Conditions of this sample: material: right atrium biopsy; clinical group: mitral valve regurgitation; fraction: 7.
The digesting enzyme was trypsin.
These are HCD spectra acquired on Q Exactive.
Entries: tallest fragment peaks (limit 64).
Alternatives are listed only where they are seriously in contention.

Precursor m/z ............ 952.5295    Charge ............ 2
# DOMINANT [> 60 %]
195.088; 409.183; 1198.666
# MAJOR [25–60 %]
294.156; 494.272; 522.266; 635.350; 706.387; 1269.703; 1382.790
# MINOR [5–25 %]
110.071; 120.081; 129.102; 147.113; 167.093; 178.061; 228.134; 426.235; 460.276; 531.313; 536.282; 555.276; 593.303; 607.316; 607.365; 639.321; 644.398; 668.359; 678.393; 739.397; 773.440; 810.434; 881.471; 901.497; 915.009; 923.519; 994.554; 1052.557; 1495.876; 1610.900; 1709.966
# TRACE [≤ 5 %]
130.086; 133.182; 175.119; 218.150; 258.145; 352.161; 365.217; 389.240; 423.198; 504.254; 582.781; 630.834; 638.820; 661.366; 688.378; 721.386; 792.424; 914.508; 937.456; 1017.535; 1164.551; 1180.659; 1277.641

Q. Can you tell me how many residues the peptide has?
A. 18 amino acid residues.

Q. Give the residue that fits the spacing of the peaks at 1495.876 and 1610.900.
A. The match is aspartate (D): gap 115.024, residue mass 115.027.

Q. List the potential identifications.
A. GHVDILAPTVQELAALEK, 0.99

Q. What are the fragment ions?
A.
ion	m/z
y11	1198.67
b2	195.09
b4	409.18
b5	522.27
y12	1269.70
b7	706.39
b6	635.35
y13	1382.79
b3	294.16
a5	494.27
y15	1610.90
y5	531.31
a7	678.39
y1-H2O	129.10
a2	167.09
y4	460.28
immonium H	110.07
y16	1709.97
y6	644.40
PTVQE internal	555.28
y14	1495.88
y17-H2O++	915.01
PTVQEL internal	668.36
y1	147.11
y8	901.50
PTVQ internal	426.24
y7	773.44
VQ internal	228.13
y3	389.24
y2-H2O	258.15
b12++	630.83
y11-H2O	1180.66
b5-H2O	504.25
y1-NH3	130.09
HVD internal	352.16
b7-H2O	688.38

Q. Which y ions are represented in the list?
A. y1, y3, y4, y5, y6, y7, y8, y11, y12, y13, y14, y15 and y16.

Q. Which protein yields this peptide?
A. ATP-dependent RNA helicase DDX1 (DDX1, Q92499), residues 703 to 720.